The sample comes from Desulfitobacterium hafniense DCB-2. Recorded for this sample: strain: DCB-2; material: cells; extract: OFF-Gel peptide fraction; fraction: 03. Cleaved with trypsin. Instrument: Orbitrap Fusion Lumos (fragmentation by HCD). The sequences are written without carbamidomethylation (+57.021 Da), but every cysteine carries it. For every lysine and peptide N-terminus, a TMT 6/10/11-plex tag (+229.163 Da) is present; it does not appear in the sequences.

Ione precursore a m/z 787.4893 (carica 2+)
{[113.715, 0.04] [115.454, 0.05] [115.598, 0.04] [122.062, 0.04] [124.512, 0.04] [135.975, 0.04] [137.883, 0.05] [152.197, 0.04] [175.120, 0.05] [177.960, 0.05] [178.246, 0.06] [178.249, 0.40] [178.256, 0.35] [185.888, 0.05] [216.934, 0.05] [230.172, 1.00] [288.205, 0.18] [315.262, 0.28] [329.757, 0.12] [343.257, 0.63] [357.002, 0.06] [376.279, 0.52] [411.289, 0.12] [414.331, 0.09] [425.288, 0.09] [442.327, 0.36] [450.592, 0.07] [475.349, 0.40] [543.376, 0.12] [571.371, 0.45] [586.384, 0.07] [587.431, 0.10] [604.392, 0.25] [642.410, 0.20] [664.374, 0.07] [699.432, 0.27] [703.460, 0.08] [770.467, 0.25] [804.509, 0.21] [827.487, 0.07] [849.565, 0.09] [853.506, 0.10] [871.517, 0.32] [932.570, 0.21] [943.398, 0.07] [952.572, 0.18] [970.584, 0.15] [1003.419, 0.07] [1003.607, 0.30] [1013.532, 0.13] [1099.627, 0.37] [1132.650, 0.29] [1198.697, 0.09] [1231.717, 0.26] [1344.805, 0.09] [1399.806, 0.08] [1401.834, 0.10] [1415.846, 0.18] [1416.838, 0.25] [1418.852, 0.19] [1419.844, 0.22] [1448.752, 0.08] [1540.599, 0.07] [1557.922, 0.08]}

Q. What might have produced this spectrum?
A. LVEAGATVEVK (very strong, 99%)

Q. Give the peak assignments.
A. y1 (376.28) | y2 (475.35) | y3 (604.39) | y4 (703.46) | y5 (804.51) | y7 (932.57) | y8 (1003.61) | y9 (1132.65) | y10 (1231.72) | b1 (343.26) | b2 (442.33) | b3 (571.37) | b4 (642.41) | b5 (699.43) | b6 (770.47) | b7 (871.52) | b8 (970.58) | b9 (1099.63) | b10 (1198.70) | y3-18 (586.38) | b7-18 (853.51) | b8-18 (952.57) | a1 (315.26) | a2 (414.33) | a3 (543.38) | intact tag (230.17)

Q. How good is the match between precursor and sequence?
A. Since the calculated m/z is 787.4819, the error works out to +9.4 ppm.

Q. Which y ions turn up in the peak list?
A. y1, y2, y3, y4, y5, y7, y8, y9 and y10.